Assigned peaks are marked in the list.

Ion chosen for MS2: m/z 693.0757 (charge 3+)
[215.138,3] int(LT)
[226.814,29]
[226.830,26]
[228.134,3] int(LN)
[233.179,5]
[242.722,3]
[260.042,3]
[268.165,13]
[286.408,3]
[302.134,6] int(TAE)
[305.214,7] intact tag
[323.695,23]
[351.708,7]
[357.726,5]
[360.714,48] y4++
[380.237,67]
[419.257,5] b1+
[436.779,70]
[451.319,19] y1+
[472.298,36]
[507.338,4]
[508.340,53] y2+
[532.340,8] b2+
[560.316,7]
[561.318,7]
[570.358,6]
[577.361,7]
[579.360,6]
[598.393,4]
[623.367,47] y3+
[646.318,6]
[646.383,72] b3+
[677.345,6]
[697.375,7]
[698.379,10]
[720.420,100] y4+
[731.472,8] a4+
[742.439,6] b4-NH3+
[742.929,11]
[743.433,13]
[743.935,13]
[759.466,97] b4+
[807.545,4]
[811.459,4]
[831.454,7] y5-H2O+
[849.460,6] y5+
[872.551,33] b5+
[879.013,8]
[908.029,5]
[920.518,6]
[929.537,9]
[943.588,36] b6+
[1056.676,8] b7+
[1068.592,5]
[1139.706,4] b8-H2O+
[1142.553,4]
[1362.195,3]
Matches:
* [TMTpro]-NLNILALTAEPN[Deamidated]GK[TMTpro]: 0.99
Modified residues: a TMTpro tag on the N-terminus, deamidation on N12 and a TMTpro tag on K14 | Elemental formula: C80[13C]14H159N19[15N]4O28 | Share of listed intensity explained: 57% | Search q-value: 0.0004 | From protein: Isoleucine--tRNA ligase (ileS, Q6MKX0) | Taxon: Bdellovibrio bacteriovorus | Measured neutral mass: 2076.205 Da | Order taken from the database: T8-A9

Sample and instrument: Digestion: trypsin. MS/MS acquired on Orbitrap Fusion Lumos.